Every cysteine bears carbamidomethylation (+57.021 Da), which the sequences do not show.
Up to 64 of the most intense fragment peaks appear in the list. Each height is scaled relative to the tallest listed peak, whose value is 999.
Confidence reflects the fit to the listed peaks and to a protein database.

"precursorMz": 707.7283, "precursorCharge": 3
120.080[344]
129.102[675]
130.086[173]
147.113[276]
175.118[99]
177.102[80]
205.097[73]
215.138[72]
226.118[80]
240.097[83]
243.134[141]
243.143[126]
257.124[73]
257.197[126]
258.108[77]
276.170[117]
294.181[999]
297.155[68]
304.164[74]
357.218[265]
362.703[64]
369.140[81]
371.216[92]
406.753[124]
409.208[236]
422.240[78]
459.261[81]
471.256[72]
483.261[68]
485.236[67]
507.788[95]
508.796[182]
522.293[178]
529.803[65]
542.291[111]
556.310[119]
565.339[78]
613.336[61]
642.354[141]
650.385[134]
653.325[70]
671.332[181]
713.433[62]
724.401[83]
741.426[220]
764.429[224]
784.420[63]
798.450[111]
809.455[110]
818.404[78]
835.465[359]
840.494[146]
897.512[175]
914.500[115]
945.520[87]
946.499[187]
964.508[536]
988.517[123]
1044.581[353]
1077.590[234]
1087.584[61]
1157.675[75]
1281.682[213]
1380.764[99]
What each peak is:
120.080 imm(F)
129.102 b2^2
130.086 y1-NH3
147.113 y1
177.102 int GF-CO
205.097 int GF
215.138 int LE-CO
240.097 int QE-H2O
243.134 int LE
243.143 int NK
257.124 int QQ
257.197 b2
258.108 int QE
276.170 y2-H2O
294.181 y2
304.164 int VGF
362.703 b6-NH3^2
371.216 b6^2
409.208 y3
471.256 int NKID
485.236 int QQEV
522.293 y4
642.354 b5
650.385 y5
713.433 a6
724.401 b6-NH3
741.426 b6
764.429 y6
835.465 y7
840.494 b7
897.512 b8
914.500 b16^2
946.499 y8-H2O
964.508 y8
988.517 y17-NH3^2
1044.581 b9
1077.590 y9
1157.675 b10
1281.682 y11
Sequence: KKQQEVVGFLEANKIDFK
Match confidence: 99%
Monoisotopic mass: 2120.1630 Da
Error: +0.0 ppm
Share of listed intensity explained: 75%
Bonds covered: 14 of 17
Protein's organism: Homo sapiens
Neutral mass: 2120.163 Da

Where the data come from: The origin of the sample is Homo sapiens. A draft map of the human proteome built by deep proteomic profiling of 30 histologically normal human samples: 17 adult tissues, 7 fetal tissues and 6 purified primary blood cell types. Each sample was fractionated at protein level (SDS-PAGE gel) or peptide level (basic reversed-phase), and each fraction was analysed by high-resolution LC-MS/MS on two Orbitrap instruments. Sample conditions: clinical group: histologically normal; time: fetal; material: heart; extract: basic reversed-phase peptide fractionation; method: basic reversed-phase fractionation, LTQ Orbitrap Elite; fraction: 10. Cleaved with trypsin. Which fragmentation method? HCD.